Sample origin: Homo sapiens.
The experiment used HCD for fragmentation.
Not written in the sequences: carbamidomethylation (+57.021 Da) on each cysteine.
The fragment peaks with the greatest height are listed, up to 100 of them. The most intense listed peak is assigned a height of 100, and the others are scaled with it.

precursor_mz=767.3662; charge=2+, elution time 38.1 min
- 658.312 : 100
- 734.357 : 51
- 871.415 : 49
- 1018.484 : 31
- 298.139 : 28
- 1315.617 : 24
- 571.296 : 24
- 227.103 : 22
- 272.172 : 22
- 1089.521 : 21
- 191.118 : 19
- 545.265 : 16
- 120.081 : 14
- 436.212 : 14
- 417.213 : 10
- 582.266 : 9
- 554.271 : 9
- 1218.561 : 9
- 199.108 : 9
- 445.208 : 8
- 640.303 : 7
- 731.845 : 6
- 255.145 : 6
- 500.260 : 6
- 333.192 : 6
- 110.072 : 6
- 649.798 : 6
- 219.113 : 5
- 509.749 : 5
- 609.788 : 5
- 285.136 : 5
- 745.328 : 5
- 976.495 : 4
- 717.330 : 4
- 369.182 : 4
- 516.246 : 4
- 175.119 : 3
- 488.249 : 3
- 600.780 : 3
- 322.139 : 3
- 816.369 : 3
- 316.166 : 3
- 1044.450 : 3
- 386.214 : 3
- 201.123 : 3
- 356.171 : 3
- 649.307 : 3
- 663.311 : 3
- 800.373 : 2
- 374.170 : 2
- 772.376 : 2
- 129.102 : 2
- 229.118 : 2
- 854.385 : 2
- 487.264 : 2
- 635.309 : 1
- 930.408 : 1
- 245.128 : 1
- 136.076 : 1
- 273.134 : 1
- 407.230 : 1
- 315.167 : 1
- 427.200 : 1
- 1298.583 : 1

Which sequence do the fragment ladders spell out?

Charge 2+ and m/z 767.3662 put the neutral mass of the precursor at 1532.718 Da.

The y-ion series, read from the C-terminus, with a start of 19.018 (water plus a proton):
y1 175.119: +156.101 = R
y2 272.172: +97.053 = P
y3 386.214: +114.042 = N
y4 500.260: +114.046 = N
y5 571.296: +71.036 = A
y6 734.357: +163.061 = Y
y7 871.415: +137.058 = H
y8 1018.484: +147.069 = F
y9 1089.521: +71.037 = A
y10 1218.561: +129.040 = E
y11 1315.617: +97.056 = P
Last y -> MH+ (whole peptide): 218.11 = a gap that could be A + F

The b series is read from the N-terminus and starts from a proton (1.007):
b2 219.113: +218.106 = a gap that could be A + F
b3 316.166: +97.053 = P
b4 445.208: +129.042 = E
b5 516.246: +71.038 = A
b6 663.311: +147.065 = F
b7 800.373: +137.062 = H

Together the steps give [gap 218.106]PEAFHYANNPR, with each open stretch written as its mass.

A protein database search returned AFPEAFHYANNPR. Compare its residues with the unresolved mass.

218.106: AF, 218.106 by calculation
Whole peptide: calculated 1532.716 Da, measured 1532.718.

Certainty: secure, 99%
Assignments:
| m/z | ion |
|---|---|
| 658.31 | y11²⁺ |
| 734.36 | y6 |
| 871.42 | y7 |
| 1018.48 | y8 |
| 298.14 | int PEA |
| 1315.62 | y11 |
| 571.30 | y5 |
| 227.10 | int PE |
| 272.17 | y2 |
| 1089.52 | y9 |
| 191.12 | a2 |
| 545.27 | y9²⁺ |
| 120.08 | immonium F |
| 436.21 | y7²⁺ |
| 417.21 | a4 |
| 582.27 | int PEAFH |
| 554.27 | y5-NH3 |
| 1218.56 | y10 |
| 199.11 | int PE-CO |
| 445.21 | b4 |
| 731.85 | y12²⁺ |
| 255.15 | y2-NH3 |
| 500.26 | y4 |
| 110.07 | immonium H |
| 649.80 | y11-NH3²⁺ |
| 219.11 | b2 |
| 509.75 | y8²⁺ |
| 609.79 | y10²⁺ |
| 285.14 | int FH |
| 745.33 | int PEAFHY |
| 717.33 | y6-NH3 |
| 516.25 | b5 |
| 175.12 | y1 |
| 488.25 | a5 |
| 600.78 | y10-H2O²⁺ |
| 316.17 | b3 |
| 386.21 | y3 |
| 356.17 | int AFH |
| 649.31 | y11-H2O²⁺ |
| 663.31 | b6 |
| 800.37 | b7 |
| 374.17 | int FPE |
| 772.38 | a7 |
| 854.39 | y7-NH3 |
| 245.13 | int FP |
| 136.08 | immonium Y |
| 427.20 | b4-H2O |
| 1298.58 | y11-NH3 |